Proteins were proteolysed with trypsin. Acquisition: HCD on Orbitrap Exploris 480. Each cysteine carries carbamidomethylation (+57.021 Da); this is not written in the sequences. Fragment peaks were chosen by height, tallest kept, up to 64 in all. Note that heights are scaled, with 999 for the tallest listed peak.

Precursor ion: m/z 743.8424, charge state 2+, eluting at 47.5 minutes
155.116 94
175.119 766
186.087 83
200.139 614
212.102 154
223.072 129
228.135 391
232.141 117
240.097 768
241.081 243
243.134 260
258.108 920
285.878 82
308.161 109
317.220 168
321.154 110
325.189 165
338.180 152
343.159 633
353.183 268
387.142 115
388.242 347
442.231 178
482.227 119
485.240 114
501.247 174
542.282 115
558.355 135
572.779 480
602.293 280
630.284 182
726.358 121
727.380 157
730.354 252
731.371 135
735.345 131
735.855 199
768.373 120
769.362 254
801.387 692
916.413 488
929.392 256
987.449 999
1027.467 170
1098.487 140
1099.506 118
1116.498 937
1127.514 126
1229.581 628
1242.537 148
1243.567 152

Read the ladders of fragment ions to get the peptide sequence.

The neutral mass of the precursor (m/z 743.8424, 2+) is 1485.670 Da.

y series (read from the C-terminus; start 19.018, water plus a proton):
y1 175.119: +156.101 = R
y2 338.180: +163.061 = Y
y3 501.247: +163.067 = Y
y4 602.293: +101.046 = T
y5 730.354: +128.061 = Q
y6 801.387: +71.033 = A
y7 916.413: +115.026 = a gap consistent with D
y8 987.449: +71.036 = A
y9 1116.498: +129.049 = E
y10 1229.581: +113.083 = L/I
Mass difference, last y ion to MH+: 257.10 = a gap consistent with A + W, or C(+57.02) + P, or E + Q

Partial sequence: <257.10>LEA<115.026>AQTYYR. L = Leu or Ile.

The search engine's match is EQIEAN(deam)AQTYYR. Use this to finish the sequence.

Gap 257.10 -> EQ (257.101)
Gap 115.026 -> N(deam) (115.027)
Peptide mass: 1485.674 Da (calculated).

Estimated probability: 99%
Peaks accounted for: y1 175.119, b2-H2O 240.097, b2-NH3 241.081, int(IE) 243.134, b2 258.108, y2-NH3 321.154, y2 338.180, b3-H2O 353.183, int(QIEA) 442.231, b4-H2O 482.227, y3 501.247, y4 602.293, y5 730.354, y6 801.387, y7 916.413, y8 987.449, y9-H2O 1098.487, y9 1116.498, y10 1229.581